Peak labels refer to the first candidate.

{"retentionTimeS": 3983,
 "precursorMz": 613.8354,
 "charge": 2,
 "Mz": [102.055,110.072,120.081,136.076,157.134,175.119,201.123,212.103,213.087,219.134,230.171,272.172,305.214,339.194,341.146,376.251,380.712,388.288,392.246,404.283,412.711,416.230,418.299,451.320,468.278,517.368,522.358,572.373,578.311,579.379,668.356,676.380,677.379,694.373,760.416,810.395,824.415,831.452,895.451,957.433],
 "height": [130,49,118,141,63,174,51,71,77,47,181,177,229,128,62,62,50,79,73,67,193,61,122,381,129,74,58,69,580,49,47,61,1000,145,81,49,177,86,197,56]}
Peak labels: {"y2 +LS": 219.134, "b1 +(tmtpro)-A": 376.251, "b3 +SD": 578.311, "b4 +V": 677.379, "b5 +M(ox)": 824.415, "b6 +A": 895.451, "y2-H2O": 201.123, "b5-CH4SO": 760.416, "b6-CH4SO": 831.452, "intact tag": 305.214}
Candidate sequences:
- (tmtpro)-ASDVM(ox)AILS: almost certain, 99%
Formula: C46[13C]7H92N10[15N]2O18S; Calculated monoisotopic mass: 1225.6549 Da; Share of listed intensity explained: 44%; Cleavages seen: 6 of 8; From protein: 20 kDa chaperonin, chloroplastic (CPN20, O65282); Species: Arabidopsis thaliana

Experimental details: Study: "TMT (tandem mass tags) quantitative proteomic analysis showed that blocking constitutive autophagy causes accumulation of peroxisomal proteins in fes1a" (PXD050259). The material is from Arabidopsis thaliana. The digestion used trypsin. Setup: Q Exactive HF, HCD.